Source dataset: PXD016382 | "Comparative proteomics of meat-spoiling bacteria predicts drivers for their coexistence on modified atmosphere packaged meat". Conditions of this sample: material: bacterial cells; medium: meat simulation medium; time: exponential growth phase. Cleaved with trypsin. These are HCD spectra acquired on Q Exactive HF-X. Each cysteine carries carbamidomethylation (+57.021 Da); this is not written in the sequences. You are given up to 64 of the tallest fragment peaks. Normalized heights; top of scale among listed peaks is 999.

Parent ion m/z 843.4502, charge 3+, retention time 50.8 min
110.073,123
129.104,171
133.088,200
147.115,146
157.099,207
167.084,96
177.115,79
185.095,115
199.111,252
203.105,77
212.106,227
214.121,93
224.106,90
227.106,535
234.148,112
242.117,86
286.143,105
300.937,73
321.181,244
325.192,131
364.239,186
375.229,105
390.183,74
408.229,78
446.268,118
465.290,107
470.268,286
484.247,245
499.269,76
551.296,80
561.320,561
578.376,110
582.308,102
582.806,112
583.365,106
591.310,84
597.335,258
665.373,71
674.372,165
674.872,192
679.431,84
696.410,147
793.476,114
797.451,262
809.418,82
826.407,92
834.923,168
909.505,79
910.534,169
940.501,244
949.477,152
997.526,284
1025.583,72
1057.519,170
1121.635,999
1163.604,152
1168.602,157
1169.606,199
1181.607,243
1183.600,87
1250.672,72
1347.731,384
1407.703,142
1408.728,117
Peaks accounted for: 147.12: y(1); 234.15: y(2); 321.18: y(3); 484.25: y(4); 597.34: y(5); 696.41: y(6); 797.45: y(7); 910.53: y(8); 1121.64: y(10); 561.32: y(10)²⁺; 1250.67: y(11); 1347.73: y(12); 674.37: y(12)²⁺; 364.24: b(3); 465.29: b(4); 578.38: b(5); 679.43: b(6); 793.48: b(7); 940.50: b(8); 997.53: b(9); 499.27: b(9)²⁺; 1181.61: b(11); 591.31: b(11)²⁺; 1407.70: b(13); 129.10: y(1)-H2O; 665.37: y(12)-H2O²⁺; 1163.60: b(11)-H2O; 582.31: b(11)-H2O²⁺; 157.10: int. PS-CO; 167.08: int. PS-H2O; 185.10: int. PS; 199.11: int. PE-CO; 212.11: int. PN; 224.11: int. GPS-H2O; 227.11: int. PE; 242.12: int. GPS; 325.19: int. PNL; 110.07: Imm-H; 582.81: b(11)-H2O²⁺ M+1; 674.87: y(12)²⁺ M+1
Call: ILHTLTNM[Oxidation]GPSPEPNLTVLYSSK
Confidence: 0.99
Error: +11.7 ppm; Order taken from the database: I1-H3, P10-S11, P14-N15